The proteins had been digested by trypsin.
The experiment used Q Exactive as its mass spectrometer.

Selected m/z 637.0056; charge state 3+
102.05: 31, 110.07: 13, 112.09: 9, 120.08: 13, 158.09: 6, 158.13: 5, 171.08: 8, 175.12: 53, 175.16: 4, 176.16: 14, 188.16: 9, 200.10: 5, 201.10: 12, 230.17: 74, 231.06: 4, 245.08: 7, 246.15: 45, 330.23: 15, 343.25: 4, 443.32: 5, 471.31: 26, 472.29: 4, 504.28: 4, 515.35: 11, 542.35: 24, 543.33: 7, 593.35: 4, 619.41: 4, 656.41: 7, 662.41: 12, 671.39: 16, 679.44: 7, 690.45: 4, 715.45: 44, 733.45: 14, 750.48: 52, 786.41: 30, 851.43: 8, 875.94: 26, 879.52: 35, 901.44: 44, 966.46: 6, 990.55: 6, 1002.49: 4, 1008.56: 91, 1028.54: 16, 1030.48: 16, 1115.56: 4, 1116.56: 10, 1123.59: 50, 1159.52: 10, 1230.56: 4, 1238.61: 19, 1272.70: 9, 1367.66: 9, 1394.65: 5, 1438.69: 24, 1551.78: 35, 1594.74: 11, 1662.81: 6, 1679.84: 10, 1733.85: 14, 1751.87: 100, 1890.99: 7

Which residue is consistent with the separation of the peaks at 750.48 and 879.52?
The gap comes to 129.04. The residue that fits is glutamate (E), residue mass 129.04.

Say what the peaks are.
102.05 is immonium E | 112.09 is immonium R-NH3 | 120.08 is immonium F | 158.09 is y1-NH3 | 175.12 is y1 | 230.17 is intact tag | 231.06 is internal DD | 245.08 is internal ED | 330.23 is a1 | 443.32 is a2 | 471.31 is b2 | 515.35 is y2-NH3 | 542.35 is b3 | 662.41 is y3-NH3 | 671.39 is b4 | 679.44 is y3 | 733.45 is y4-NH3 | 750.48 is y4 | 786.41 is b5 | 879.52 is y5 | 901.44 is b6 | 990.55 is y6-H2O | 1002.49 is a7 | 1008.56 is y6 | 1030.48 is b7 | 1123.59 is y7 | 1159.52 is b8 | 1230.56 is b9 | 1238.61 is y8 | 1367.66 is y9 | 1438.69 is y10 | 1551.78 is y11

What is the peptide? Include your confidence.
[TMT6plex]-QLAEDDEEAFK[TMT6plex]R [almost certain]

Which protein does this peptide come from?
Large ribosomal subunit protein uL18 (NEMVEDRAFT_v1g236834, A7S1I9), residues 210 to 221.